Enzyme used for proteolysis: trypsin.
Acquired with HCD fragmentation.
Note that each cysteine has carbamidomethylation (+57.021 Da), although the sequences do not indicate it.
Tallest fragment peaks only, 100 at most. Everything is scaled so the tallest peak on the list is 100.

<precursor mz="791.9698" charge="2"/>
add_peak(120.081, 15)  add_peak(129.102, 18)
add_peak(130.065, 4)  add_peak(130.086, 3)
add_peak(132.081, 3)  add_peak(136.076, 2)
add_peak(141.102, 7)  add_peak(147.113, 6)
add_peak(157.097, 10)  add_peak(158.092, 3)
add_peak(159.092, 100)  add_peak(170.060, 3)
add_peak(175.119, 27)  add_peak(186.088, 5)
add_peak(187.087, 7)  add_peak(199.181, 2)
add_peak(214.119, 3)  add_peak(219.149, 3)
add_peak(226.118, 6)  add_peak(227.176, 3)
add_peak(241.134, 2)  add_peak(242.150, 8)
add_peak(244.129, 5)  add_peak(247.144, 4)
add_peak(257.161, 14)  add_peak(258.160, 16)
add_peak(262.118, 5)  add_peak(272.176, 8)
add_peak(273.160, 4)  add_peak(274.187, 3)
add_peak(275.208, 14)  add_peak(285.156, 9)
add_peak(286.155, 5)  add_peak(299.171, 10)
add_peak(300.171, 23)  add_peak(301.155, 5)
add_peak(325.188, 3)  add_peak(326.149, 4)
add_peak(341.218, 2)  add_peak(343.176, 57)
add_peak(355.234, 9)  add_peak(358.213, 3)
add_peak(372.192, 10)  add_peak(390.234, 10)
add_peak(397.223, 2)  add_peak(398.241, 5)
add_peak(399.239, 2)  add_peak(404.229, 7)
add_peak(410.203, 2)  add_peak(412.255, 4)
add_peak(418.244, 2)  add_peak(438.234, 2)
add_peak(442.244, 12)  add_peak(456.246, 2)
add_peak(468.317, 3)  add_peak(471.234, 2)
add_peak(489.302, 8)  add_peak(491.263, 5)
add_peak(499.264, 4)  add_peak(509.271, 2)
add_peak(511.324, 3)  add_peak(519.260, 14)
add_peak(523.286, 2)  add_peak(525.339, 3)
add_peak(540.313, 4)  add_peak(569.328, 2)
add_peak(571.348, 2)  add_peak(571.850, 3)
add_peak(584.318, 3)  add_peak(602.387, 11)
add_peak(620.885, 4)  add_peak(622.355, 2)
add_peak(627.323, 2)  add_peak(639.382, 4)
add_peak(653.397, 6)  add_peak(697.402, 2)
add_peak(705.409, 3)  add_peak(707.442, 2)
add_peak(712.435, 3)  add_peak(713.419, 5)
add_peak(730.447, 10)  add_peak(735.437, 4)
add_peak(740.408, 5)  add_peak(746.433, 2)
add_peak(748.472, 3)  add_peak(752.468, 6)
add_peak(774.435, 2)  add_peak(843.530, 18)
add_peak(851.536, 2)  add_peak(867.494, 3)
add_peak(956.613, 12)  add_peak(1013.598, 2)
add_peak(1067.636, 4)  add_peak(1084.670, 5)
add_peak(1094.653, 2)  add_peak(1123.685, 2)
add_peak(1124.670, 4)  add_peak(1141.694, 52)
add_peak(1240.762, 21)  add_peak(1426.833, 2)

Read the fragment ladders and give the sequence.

Taking the precursor at m/z 791.9698 with its charge of 2+, we get a neutral mass of 1581.925 Da.

Starting from water plus a proton (19.018), the y series reads from the C-terminus:
y1 147.113: +128.095 = K
y2 275.208: +128.095 = K
y3 390.234: +115.026 = D
y4 489.302: +99.068 = V
y5 602.387: +113.085 = L/I
y6 730.447: +128.060 = Q
y7 843.530: +113.083 = L/I
y8 956.613: +113.083 = L/I
y9 1084.670: +128.057 = Q
y10 1141.694: +57.024 = G
y11 1240.762: +99.068 = V
y12 1426.833: +186.071 = W
The gap from the last y ion to the whole peptide (MH+) is 156.10, which corresponds to tentatively R, or G + V, order unknown

b series, read from the N-terminus, starting from a proton (1.007):
b? 157.097: +156.090 = tentatively R, or G + V, order unknown
b? 343.176: +186.079 = W
b? 442.244: +99.068 = V
b? 499.264: +57.020 = G
b? 627.323: +128.059 = Q
b? 740.408: +113.085 = L/I

Reading, N- to C-terminus: (156.090 Da)WVGQLLQLVDKK (unresolved stretches are given as masses). Mass does not tell L from I, so L stands for either.

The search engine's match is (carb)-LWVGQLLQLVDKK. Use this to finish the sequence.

156.090 Da is (carb)-L, whose residues add up to 156.090.
Its calculated mass is 1581.924 Da, and the precursor gives 1581.925.

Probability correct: 0.99
Peak labels: a1 129.102; y1-NH3 130.086; y1 147.113; b1 157.097; GQ-CO internal 158.092; immonium W 159.092; GQ internal 186.088; LL-CO internal 199.181; LL internal 227.176; QL internal 242.150; DK internal 244.129; WV-CO internal 258.160; y2 275.208; VGQ internal 285.156; WV internal 286.155; GQL internal 299.171; QLV internal 341.218; b2 343.176; QLL internal 355.234; y3 390.234; VGQL internal 398.241; GQLL internal 412.255; b3 442.244; QLVD internal 456.246; LLQL internal 468.317; WVGQ internal 471.234; y4 489.302; b4 499.264; y10++ 571.348; y5 602.387; y11++ 620.885; b5 627.323; y12-NH3++ 705.409; y6-H2O 712.435; y6-NH3 713.419; y6 730.447; b6 740.408; y7 843.530; y8 956.613; y9-NH3 1067.636; y9 1084.670; y10-H2O 1123.685; y10-NH3 1124.670; y10 1141.694; y11 1240.762; y12 1426.833